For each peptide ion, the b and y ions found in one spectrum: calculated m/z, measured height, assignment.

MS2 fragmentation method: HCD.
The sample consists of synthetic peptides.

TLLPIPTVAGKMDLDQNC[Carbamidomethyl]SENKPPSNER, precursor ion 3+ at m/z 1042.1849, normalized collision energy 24
175.119;4.3 (y1+)
215.139;73.9 (b2+)
328.223;26.1 (b3+)
425.276;21.7 (b4+)
538.360;8.7 (b5+)
699.342;26.1 (y6+)
780.347;8.7 (y13++)
827.437;4.3 (y7+)
894.402;8.7 (y15++)
941.480;8.7 (y8+)
1109.994;8.7 (y19++)
1145.513;13.0 (y20++)
1294.097;100.0 (y23++)
1399.166;100.0 (y25++)
1455.708;4.3 (y26++)

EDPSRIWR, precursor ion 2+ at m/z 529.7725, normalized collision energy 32
175.119;3.0 (y1+)
407.738;100.0 (y6++)
465.251;4.0 (y7++)
474.282;1.0 (y3+)

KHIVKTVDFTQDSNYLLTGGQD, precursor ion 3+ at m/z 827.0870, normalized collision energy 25
262.103;22.9 (y2+)
266.161;5.7 (b2+)
319.125;14.3 (y3+)
376.146;22.9 (y4+)
461.279;2.9 (b8++)
477.194;42.8 (y5+)
478.314;5.7 (b4+)
590.278;25.7 (y6+)
649.367;8.6 (b11++)
703.362;11.4 (y7+)
706.880;8.6 (b12++)
750.396;8.6 (b13++)
807.418;25.7 (b14++)
888.949;65.7 (b15++)
945.491;91.4 (b16++)
1002.033;100.0 (b17++)
1052.557;54.3 (b18++)
1081.068;20.0 (b19++)
1109.579;25.7 (b20++)

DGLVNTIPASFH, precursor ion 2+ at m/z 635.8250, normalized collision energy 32
156.077;21.0 (y1+)
173.056;4.0 (b2+)
286.140;62.0 (b3+)
303.145;9.0 (y2+)
385.208;8.0 (b4+)
390.177;11.0 (y3+)
461.214;3.0 (y4+)
558.267;100.0 (y5+)
600.299;3.0 (b6+)
671.351;11.0 (y6+)
772.399;8.0 (y7+)
886.442;21.0 (y8+)
968.505;3.0 (b10+)
985.510;7.0 (y9+)

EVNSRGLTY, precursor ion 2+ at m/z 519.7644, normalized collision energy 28
182.081;69.0 (y1+)
229.118;14.0 (b2+)
283.129;55.0 (y2+)
405.709;2.0 (y7++)
429.227;1.0 (b8++)
455.243;1.0 (y8++)
586.294;3.0 (b5+)
609.336;4.0 (y5+)
643.316;3.0 (b6+)
696.367;19.0 (y6+)
756.400;31.0 (b7+)
810.410;100.0 (y7+)
857.448;26.0 (b8+)
909.479;4.0 (y8+)

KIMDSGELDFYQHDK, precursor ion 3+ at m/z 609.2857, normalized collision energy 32
147.113;49.1 (y1+)
242.186;12.7 (b2+)
262.140;32.7 (y2+)
345.664;16.4 (y5++)
373.227;9.1 (b3+)
381.179;10.9 (b7++)
399.199;74.5 (y3+)
419.198;43.6 (y6++)
476.712;23.6 (y7++)
488.254;16.4 (b4+)
527.257;43.6 (y4+)
575.286;3.6 (b5+)
626.286;5.5 (y10++)
632.307;23.6 (b6+)
669.802;23.6 (y11++)
690.321;87.2 (y5+)
727.315;18.2 (y12++)
761.350;100.0 (b7+)
792.835;43.6 (y13++)
837.389;60.0 (y6+)
849.377;18.2 (y14++)
874.434;10.9 (b8+)
952.416;92.7 (y7+)
989.461;49.1 (b9+)
1065.500;23.6 (y8+)
1136.529;10.9 (b10+)
1251.564;7.3 (y10+)
1338.596;5.5 (y11+)
1453.623;7.3 (y12+)

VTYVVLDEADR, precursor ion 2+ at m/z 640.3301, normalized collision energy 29
175.119;11.0 (y1+)
201.123;16.0 (b2+)
290.146;2.0 (y2+)
361.183;5.0 (y3+)
364.187;25.0 (b3+)
409.206;1.0 (y7++)
463.255;20.0 (b4+)
490.226;17.0 (y4+)
540.272;2.0 (y9++)
562.324;4.0 (b5+)
605.253;34.0 (y5+)
718.337;64.0 (y6+)
817.405;100.0 (y7+)
916.473;41.0 (y8+)
1079.537;44.0 (y9+)
1180.584;9.0 (y10+)

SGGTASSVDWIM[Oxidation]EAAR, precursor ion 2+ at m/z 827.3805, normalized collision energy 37
145.061;64.3 (b2+)
175.119;100.0 (y1+)
202.082;82.1 (b3+)
246.156;32.2 (y2+)
303.130;57.1 (b4+)
317.193;78.6 (y3+)
374.167;35.7 (b5+)
446.236;60.7 (y4+)
461.199;7.1 (b6+)
593.271;53.6 (y5+)
706.355;50.0 (y6+)
892.435;75.0 (y7+)
1007.461;89.3 (y8+)
1106.530;32.2 (y9+)
1193.562;32.2 (y10+)
1280.594;39.3 (y11+)
1351.631;17.9 (y12+)

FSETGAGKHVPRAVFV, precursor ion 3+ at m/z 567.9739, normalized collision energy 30
118.086;7.0 (y1+)
235.108;33.0 (b2+)
265.155;7.0 (y2+)
364.150;3.0 (b3+)
458.220;5.0 (b9++)
462.774;8.0 (y8++)
465.198;3.0 (b4+)
507.754;5.0 (b10++)
526.822;2.0 (y9++)
555.333;6.0 (y10++)
590.851;5.0 (y11++)
591.361;4.0 (y5+)
619.362;28.0 (y12++)
669.886;55.0 (y13++)
688.414;54.0 (y6+)
719.383;14.0 (b14++)
734.407;69.0 (y14++)
777.923;100.0 (y15++)
787.482;13.0 (y7+)
792.918;8.0 (b15++)
924.541;15.0 (y8+)
1109.658;2.0 (y10+)

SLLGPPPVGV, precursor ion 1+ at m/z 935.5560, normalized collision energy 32
201.123;2.0 (b2+)
371.229;13.0 (y4+)
468.282;83.0 (y5+)
565.334;100.0 (y6+)
622.356;25.0 (y7+)
735.440;3.0 (y8+)
761.456;4.0 (b8+)
818.477;2.0 (b9+)

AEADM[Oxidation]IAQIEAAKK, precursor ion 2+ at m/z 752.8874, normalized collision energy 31
147.113;15.0 (y1+)
201.087;41.0 (b2+)
272.124;10.0 (b3+)
275.208;17.0 (y2+)
346.245;14.0 (y3+)
387.151;13.0 (b4+)
417.282;22.0 (y4+)
486.298;2.0 (y9++)
534.186;17.0 (b5+)
546.325;25.0 (y5+)
559.816;11.0 (y10++)
617.329;11.0 (y11++)
647.271;10.0 (b6+)
652.848;29.0 (y12++)
659.409;21.0 (y6+)
717.369;6.0 (y13++)
718.308;6.0 (b7+)
787.467;26.0 (y7+)
846.366;6.0 (b8+)
858.504;100.0 (y8+)
959.450;4.0 (b9+)
971.588;33.0 (y9+)
1088.493;2.0 (b10+)
1118.624;10.0 (y10+)
1230.567;2.0 (b12+)
1233.651;9.0 (y11+)
1304.688;7.0 (y12+)

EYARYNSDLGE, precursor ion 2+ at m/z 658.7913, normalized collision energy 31
148.060;37.0 (y1+)
205.082;70.0 (y2+)
293.113;4.0 (b2+)
318.166;10.0 (y3+)
500.212;4.0 (b8++)
520.251;6.0 (b4+)
683.315;2.0 (b5+)
797.358;10.0 (b6+)
884.390;5.0 (b7+)
953.432;4.0 (y8+)
999.417;100.0 (b8+)
1024.469;10.0 (y9+)
1112.501;34.0 (b9+)
1169.522;16.0 (b10+)
1187.533;2.0 (y10+)

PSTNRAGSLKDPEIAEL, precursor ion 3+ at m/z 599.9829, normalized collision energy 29
132.102;79.4 (y1+)
185.092;19.1 (b2+)
261.145;16.2 (y2+)
332.182;11.8 (y3+)
506.780;11.8 (b10++)
556.284;52.9 (b5+)
564.294;50.0 (b11++)
612.820;8.8 (b12++)
621.832;2.9 (y12++)
627.321;8.8 (b6+)
671.361;14.7 (y6+)
677.341;100.0 (b13++)
684.342;8.8 (b7+)
733.884;82.4 (b14++)
769.402;86.8 (b15++)
771.374;13.2 (b8+)
786.388;4.4 (y7+)
807.428;8.8 (y15++)
833.923;60.3 (b16++)
850.944;25.0 (y16++)
884.458;26.5 (b9+)
1012.553;17.7 (b10+)
1127.580;30.9 (b11+)
1353.676;2.9 (b13+)

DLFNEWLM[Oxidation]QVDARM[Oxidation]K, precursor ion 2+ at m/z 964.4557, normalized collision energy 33
147.113;5.7 (y1+)
229.118;98.9 (b2+)
294.148;13.6 (y2+)
376.187;44.3 (b3+)
450.249;19.3 (y3+)
490.230;28.4 (b4+)
521.286;93.2 (y4+)
619.272;100.0 (b5+)
636.313;64.8 (y5+)
655.323;14.8 (y10++)
719.844;8.0 (y11++)
735.382;38.6 (y6+)
776.866;12.5 (y12++)
805.352;33.0 (b6+)
850.400;18.2 (y13++)
863.440;47.7 (y7+)
906.942;6.8 (y14++)
918.436;23.9 (b7+)
1010.476;52.3 (y8+)
1065.471;8.0 (b8+)
1123.560;42.0 (y9+)
1193.530;4.5 (b9+)
1292.598;4.5 (b10+)
1309.639;31.8 (y10+)
1438.682;10.2 (y11+)
1552.725;10.2 (y12+)